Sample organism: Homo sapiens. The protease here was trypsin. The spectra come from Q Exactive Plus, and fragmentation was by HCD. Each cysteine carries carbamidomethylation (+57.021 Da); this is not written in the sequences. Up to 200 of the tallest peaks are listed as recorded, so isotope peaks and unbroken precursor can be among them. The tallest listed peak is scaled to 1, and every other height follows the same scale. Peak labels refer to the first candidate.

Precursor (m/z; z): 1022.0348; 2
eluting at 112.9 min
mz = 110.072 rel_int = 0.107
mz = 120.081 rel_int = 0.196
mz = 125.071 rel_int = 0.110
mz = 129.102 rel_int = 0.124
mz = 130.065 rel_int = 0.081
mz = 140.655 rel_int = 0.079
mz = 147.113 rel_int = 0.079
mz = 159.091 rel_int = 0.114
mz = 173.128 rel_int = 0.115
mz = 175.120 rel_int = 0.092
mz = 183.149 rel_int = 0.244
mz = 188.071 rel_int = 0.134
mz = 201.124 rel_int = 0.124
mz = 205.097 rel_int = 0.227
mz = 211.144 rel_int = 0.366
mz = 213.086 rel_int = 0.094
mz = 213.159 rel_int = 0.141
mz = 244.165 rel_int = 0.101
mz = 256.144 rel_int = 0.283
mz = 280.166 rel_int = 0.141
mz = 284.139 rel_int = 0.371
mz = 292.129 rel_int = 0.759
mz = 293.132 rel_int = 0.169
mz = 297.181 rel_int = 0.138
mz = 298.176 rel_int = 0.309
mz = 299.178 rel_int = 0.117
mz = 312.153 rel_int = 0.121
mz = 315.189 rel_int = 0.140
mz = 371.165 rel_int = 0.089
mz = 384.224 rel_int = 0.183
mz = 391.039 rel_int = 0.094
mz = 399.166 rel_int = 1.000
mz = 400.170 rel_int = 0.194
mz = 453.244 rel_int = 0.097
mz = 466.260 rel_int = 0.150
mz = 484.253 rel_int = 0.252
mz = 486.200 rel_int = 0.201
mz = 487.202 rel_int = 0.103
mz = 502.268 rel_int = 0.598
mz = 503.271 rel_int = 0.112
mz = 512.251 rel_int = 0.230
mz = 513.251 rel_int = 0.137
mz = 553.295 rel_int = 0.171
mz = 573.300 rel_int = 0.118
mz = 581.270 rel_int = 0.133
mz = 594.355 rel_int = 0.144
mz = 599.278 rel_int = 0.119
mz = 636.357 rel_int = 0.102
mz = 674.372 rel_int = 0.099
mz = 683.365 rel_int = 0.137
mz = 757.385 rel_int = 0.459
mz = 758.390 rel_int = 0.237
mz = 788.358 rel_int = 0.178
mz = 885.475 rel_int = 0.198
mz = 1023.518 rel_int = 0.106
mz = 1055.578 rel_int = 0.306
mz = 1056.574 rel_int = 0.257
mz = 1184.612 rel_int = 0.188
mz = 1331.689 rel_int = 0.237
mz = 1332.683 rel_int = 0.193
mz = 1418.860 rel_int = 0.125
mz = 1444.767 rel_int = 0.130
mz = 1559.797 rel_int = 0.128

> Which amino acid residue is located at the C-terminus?
Tryptophan, written W.

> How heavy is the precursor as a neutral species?
Applying (m/z − 1.00728) × 2 yields 2042.055 Da.

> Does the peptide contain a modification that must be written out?
None to report.

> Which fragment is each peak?
205.097	y1
292.129	y2
502.268	y4
573.300	y5
757.385	y7
885.475	y8
1055.578	y10
1184.612	y11
1331.689	y12
1444.767	y13
1559.797	y14
201.124	b2
298.176	b3
484.253	b4
599.278	b5
280.166	b3-H2O
581.270	b5-H2O
683.365	b12-H2O++
173.128	a2
183.149	internal PL-CO
211.144	internal PL
256.144	internal PW-CO
284.139	internal PW
384.224	internal KPSA
399.166	internal PWD
466.260	internal PSAPL
512.251	internal PWDL
553.295	internal PSAPLS
788.358	internal PWDLFE
120.081	imm(F)
159.091	imm(W)
293.132	y2 M+1
299.178	b3 M+1
400.170	internal PWD M+1
503.271	y4 M+1
513.251	internal PWDL M+1
758.390	y7 M+1
1056.574	y10 M+1
1332.683	y12 M+1

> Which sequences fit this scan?
ISPWDLFEGLKPSAPLSW (0.99)

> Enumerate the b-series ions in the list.
b2, b3, b4 and b5.

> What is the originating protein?
Mediator of RNA polymerase II transcription subunit 12 (MED12, Q93074), residues 1685 to 1702.

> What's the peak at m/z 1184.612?
The signal at m/z 1184.612 corresponds to y11, namely the last 11 residues (EGLKPSAPLSW), charge 1+.

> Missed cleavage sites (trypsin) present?
No, none.